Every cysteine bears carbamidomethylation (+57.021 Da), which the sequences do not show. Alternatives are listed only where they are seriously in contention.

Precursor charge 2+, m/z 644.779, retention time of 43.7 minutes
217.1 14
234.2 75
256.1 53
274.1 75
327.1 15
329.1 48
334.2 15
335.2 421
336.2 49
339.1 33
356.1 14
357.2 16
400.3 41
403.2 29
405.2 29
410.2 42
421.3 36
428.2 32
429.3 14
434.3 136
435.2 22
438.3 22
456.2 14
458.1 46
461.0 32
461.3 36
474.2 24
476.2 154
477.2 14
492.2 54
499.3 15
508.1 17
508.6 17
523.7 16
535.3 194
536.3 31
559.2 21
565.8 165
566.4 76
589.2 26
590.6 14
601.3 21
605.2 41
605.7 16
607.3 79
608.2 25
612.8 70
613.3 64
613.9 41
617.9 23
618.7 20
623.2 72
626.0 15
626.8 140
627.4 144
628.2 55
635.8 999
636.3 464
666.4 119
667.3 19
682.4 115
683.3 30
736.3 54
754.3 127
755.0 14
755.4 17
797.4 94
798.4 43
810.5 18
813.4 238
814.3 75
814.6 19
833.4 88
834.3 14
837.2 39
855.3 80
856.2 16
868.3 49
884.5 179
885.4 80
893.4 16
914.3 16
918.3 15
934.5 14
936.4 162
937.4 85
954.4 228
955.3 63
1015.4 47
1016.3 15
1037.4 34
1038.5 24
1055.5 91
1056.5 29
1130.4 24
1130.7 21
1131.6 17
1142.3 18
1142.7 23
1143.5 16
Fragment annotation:
y2	234.2
y3	335.2
y4	434.3
y5	535.3
y6	666.4
y7	813.4
y8	884.5
y9	1015.4
y10^2+	565.8
b3	274.1
b4	405.2
b5	476.2
b6	623.2
b7	754.3
b8	855.3
b9	954.4
b10	1055.5
b3-H2O	256.1
b5-H2O	458.1
b6-H2O	605.2
b7-H2O	736.3
b9-H2O	936.4
b10-H2O	1037.4
p-H2O^2+	635.8
y4 iso1	435.2
b5 iso1	477.2
y5 iso1	536.3
y6 iso1	667.3
y7 iso1	814.3
b8 iso1	856.2
y8 iso1	885.4
b9-H2O iso1	937.4
b9 iso1	955.3
y9 iso1	1016.3
b10-H2O iso1	1038.5
b10 iso1	1056.5
Candidates, best first:
1) GTDMAM(ox)MTVTSK, probability 0.40
2) GTDM(ox)AMMTVTSK, probability 0.30
3) GTDMAMM(ox)TVTSK, probability 0.25
Localization is not certain.
Source protein: sulfate adenylyltransferase (AB1Y20_018687, A0AB34JS56)
Residues: 130-141
Taxon: Prymnesium parvum
Neutral mass: 1287.543 Da

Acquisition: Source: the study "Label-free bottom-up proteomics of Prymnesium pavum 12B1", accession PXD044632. Species of origin: Prymnesium parvum. Experimental condition: strain: 12B1; material: lyophilized cell pellet; extract: tryptic peptides (urea/SDS lysate). Proteins were digested with trypsin. Fragmentation by CID; spectra measured on Orbitrap Fusion. Fragments were measured at unit resolution, so match them within 0.5 m/z.